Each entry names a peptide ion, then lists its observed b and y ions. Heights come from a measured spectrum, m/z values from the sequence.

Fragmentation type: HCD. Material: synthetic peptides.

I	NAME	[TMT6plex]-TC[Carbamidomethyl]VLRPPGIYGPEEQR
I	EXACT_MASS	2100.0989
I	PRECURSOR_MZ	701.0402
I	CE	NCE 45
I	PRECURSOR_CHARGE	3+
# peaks
{175.119, 1.000} = y1
{303.178, 0.850} = y2
{329.661, 0.030} = y5^2
{331.218, 0.340} = b1
{430.255, 0.080} = b5^2
{432.220, 0.240} = y3
{491.249, 0.890} = b2
{555.818, 0.190} = b8^2
{561.263, 0.060} = y4
{573.283, 0.030} = y10^2
{590.317, 0.770} = b3
{612.360, 0.190} = b9^2
{621.809, 0.050} = y11^2
{658.315, 0.150} = y5
{693.892, 0.090} = b10^2
{703.401, 0.380} = b4
{715.337, 0.410} = y6
{722.403, 0.260} = b11^2
{770.929, 0.020} = b12^2
{835.450, 0.070} = b13^2
{859.502, 0.060} = b5
{878.400, 0.330} = y7
{991.484, 0.080} = y8
{1048.506, 0.230} = y9
{1110.629, 0.020} = b8
{1145.559, 0.320} = y10
{1223.713, 0.020} = b9
{1242.611, 0.450} = y11

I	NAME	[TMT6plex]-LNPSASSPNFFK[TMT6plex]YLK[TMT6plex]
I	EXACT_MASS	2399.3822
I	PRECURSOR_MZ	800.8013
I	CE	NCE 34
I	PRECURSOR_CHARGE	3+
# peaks
{343.254, 0.760} = b1
{376.276, 0.580} = y1
{457.297, 0.970} = b2
{489.360, 0.280} = y2
{505.344, 0.120} = y4^2
{554.350, 0.060} = b3
{578.878, 0.120} = y5^2
{641.382, 0.150} = b4
{652.423, 0.560} = y3
{709.434, 0.030} = y7^2
{712.419, 0.190} = b5
{757.960, 0.500} = y8^2
{799.451, 0.220} = b6
{801.476, 1.000} = y9^2
{844.992, 0.130} = y10^2
{874.990, 0.200} = b12^2
{880.511, 0.110} = y11^2
{886.483, 0.300} = b7
{924.027, 0.100} = y12^2
{956.522, 0.120} = b13^2
{972.553, 0.500} = y13^2
{1009.681, 0.200} = y4
{1013.064, 0.090} = b14^2
{1029.575, 0.190} = y14^2
{1097.579, 0.130} = b9
{1156.749, 0.150} = y5
{1244.647, 0.070} = b10
{1303.818, 0.060} = y6
{1391.716, 0.040} = b11
{1417.861, 0.040} = y7
{1514.914, 0.210} = y8
{1601.946, 0.080} = y9
{1688.978, 0.060} = y10
{1760.015, 0.030} = y11
{1847.047, 0.020} = y12

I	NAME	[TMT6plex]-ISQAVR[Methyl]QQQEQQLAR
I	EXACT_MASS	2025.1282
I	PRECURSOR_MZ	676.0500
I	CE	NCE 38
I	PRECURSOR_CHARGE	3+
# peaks
{175.119, 1.000} = y1
{246.156, 0.180} = y2
{343.254, 0.330} = b1
{359.240, 0.140} = y3
{430.286, 0.120} = b2
{449.787, 0.210} = b6^2
{487.299, 0.130} = y4
{513.817, 0.100} = b7^2
{558.345, 0.410} = b3
{577.846, 0.300} = b8^2
{615.357, 0.410} = y5
{629.382, 0.860} = b4
{641.875, 0.380} = b9^2
{649.850, 0.060} = y10^2
{699.384, 0.060} = y11^2
{706.396, 0.620} = b10^2
{728.450, 0.480} = b5
{734.903, 0.100} = y12^2
{744.400, 0.280} = y6
{770.426, 0.600} = b11^2
{798.932, 0.070} = y13^2
{834.455, 0.820} = b12^2
{842.448, 0.670} = y14^2
{872.458, 0.290} = y7
{890.997, 0.240} = b13^2
{926.516, 0.360} = b14^2
{1000.517, 0.260} = y8
{1128.576, 0.280} = y9

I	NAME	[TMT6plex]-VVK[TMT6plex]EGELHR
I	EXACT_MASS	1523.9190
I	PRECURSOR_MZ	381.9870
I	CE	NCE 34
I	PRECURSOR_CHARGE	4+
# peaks
{156.593, 0.190} = y2^2
{175.119, 0.690} = y1
{213.135, 0.140} = y3^2
{306.167, 0.040} = y5^2
{312.178, 0.670} = y2
{329.239, 0.440} = b1
{393.286, 1.000} = b3^2
{425.262, 0.350} = y3
{428.307, 0.090} = b2
{457.807, 0.390} = b4^2
{486.318, 0.580} = b5^2
{549.317, 0.100} = y7^2
{550.839, 0.530} = b6^2
{554.305, 0.080} = y4
{598.851, 0.060} = y8^2
{611.326, 0.190} = y5
{740.369, 0.040} = y6

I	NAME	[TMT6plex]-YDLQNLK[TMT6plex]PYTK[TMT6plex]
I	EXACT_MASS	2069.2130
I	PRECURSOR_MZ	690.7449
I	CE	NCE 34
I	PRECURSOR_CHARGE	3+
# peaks
{376.276, 0.081} = y1
{393.234, 0.054} = b1
{477.323, 0.081} = y2
{508.260, 0.243} = b2
{547.852, 0.135} = y5^2
{604.394, 0.054} = y6^2
{621.345, 0.054} = b3
{640.387, 0.054} = y3
{661.416, 0.081} = y7^2
{667.398, 1.000} = b7^2
{725.445, 0.054} = y8^2
{737.440, 0.729} = y4
{749.403, 0.081} = b4
{781.987, 0.189} = y9^2
{797.456, 0.054} = b9^2
{839.501, 0.108} = y10^2
{863.446, 0.081} = b5
{976.530, 0.081} = b6
{1333.788, 0.027} = b7

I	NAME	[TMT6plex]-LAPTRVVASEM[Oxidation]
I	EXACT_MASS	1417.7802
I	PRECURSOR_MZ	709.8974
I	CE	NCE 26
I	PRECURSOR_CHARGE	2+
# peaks
{166.053, 0.210} = y1
{295.096, 0.040} = y2
{343.254, 0.370} = b1
{382.128, 0.080} = y3
{414.291, 0.480} = b2
{453.165, 0.050} = y4
{483.819, 0.130} = b7^2
{519.337, 0.090} = b8^2
{562.853, 0.100} = b9^2
{627.374, 1.000} = b10^2
{966.630, 0.100} = b7
{1005.503, 0.500} = y9
{1037.667, 0.120} = b8
{1076.541, 0.470} = y10
{1124.699, 0.090} = b9
{1253.741, 0.110} = b10

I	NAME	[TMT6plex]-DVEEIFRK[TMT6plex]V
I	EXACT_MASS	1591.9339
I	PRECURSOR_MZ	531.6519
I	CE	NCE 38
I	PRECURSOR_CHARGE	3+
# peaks
{345.197, 0.260} = b1
{389.760, 0.050} = y4^2
{444.266, 0.190} = b2
{446.303, 0.720} = y5^2
{475.344, 0.450} = y2
{510.824, 0.490} = y6^2
{559.806, 0.150} = b7^2
{573.308, 0.590} = b3
{575.345, 0.130} = y7^2
{624.879, 0.620} = y8^2
{702.351, 1.000} = b4
{815.435, 0.310} = b5
{962.503, 0.040} = b6
{1149.683, 0.030} = y7

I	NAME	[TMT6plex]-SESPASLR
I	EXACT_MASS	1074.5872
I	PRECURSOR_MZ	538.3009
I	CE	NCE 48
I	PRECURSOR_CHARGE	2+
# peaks
{175.119, 1.000} = y1
{272.166, 0.020} = y5^2
{288.203, 0.090} = y2
{317.202, 0.190} = b1
{375.235, 0.060} = y3
{446.245, 0.400} = b2
{533.277, 0.760} = b3
{543.325, 0.170} = y5
{630.357, 0.280} = y6
{701.367, 0.290} = b5
{759.400, 0.060} = y7
{788.399, 0.160} = b6